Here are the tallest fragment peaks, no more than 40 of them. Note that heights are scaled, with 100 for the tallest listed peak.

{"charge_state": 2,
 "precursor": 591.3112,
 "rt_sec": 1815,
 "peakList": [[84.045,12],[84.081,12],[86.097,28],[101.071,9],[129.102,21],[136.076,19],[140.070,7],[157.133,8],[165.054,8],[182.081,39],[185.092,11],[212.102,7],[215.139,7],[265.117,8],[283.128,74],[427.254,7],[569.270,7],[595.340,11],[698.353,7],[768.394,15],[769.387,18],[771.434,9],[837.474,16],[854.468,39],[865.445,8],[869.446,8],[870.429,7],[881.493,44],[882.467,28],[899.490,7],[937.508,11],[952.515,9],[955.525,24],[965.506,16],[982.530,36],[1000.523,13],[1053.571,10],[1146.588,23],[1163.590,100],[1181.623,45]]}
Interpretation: QTDNKKAITY
Confidence in the match: almost certain, 99%
Modified residues: none; Chemical formula: C51H84N14O18; Mass error: -0.8 ppm; Organism: Homo sapiens; Measured neutral mass: 1180.608 Da; Residues the ladder does not order: N4-K5, K6-I8
What each peak is:
ion	m/z
imm. Q-17	84.05
imm. K-17	84.08
imm. L/I	86.10
a1	101.07
imm. Y	136.08
y1	182.08
b2-18	212.10
internal-IT	215.14
y2-18	265.12
y2	283.13
b5-18	569.27
y5	595.34
b6-17	698.35
b7-18	768.39
b7-17	769.39
y7	837.47
b8-18	881.49
b8-17	882.47
b8	899.49
y8	952.52
b9-18	982.53
b9	1000.52
y9	1053.57

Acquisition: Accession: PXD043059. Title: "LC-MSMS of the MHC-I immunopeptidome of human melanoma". The origin of the sample is Homo sapiens. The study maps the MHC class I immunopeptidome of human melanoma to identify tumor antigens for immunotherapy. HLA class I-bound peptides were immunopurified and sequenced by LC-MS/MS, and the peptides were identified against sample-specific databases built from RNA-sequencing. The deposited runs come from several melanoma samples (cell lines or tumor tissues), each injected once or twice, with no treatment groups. Conditions of this sample: extract: MHC class I immunoprecipitated peptides. The peptides went into the measurement without being digested by a protease. Instrument = orbitrap.